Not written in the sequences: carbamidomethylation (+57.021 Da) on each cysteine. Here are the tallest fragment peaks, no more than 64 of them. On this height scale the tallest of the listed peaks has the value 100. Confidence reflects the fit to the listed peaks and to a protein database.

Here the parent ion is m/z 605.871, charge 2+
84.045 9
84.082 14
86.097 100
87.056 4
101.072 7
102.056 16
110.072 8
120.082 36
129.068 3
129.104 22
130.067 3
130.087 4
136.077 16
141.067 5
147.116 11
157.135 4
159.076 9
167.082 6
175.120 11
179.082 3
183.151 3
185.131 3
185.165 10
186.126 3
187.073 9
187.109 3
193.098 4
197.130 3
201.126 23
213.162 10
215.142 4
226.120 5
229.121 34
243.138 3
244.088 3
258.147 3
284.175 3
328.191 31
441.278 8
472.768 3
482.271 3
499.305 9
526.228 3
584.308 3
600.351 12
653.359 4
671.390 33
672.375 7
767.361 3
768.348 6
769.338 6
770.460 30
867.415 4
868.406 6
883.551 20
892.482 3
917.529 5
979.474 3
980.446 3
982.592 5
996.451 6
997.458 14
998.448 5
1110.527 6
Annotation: 86.097 (imm L/I), 87.056 (imm N), 175.120 (y1), 185.165 (internal IV-CO), 201.126 (a2), 213.162 (internal IV), 229.121 (b2), 328.191 (b3), 441.278 (b4), 482.271 (y4-NH3), 499.305 (y4), 600.351 (y5), 671.390 (y6), 770.460 (y7), 883.551 (y8)
Proposed peptide: DIVLVATPLNR (prob. 99%)
Modified residues: none
Molecular formula: C54H95N15O16
Calculated monoisotopic mass: 1209.7081 Da
Matched intensity: 52%
Protein match: Prenylcysteine oxidase 1 (PCYOX1, Q9UHG3)
Neutral mass: 1209.727 Da
Peptide ends: one end was not made by the enzyme
Residues whose order the peaks leave open: D1-I2, P8-N10

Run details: Sample source (organism): Homo sapiens. Digestion of the proteins employed trypsin. Instrument and fragmentation method: Q Exactive, HCD.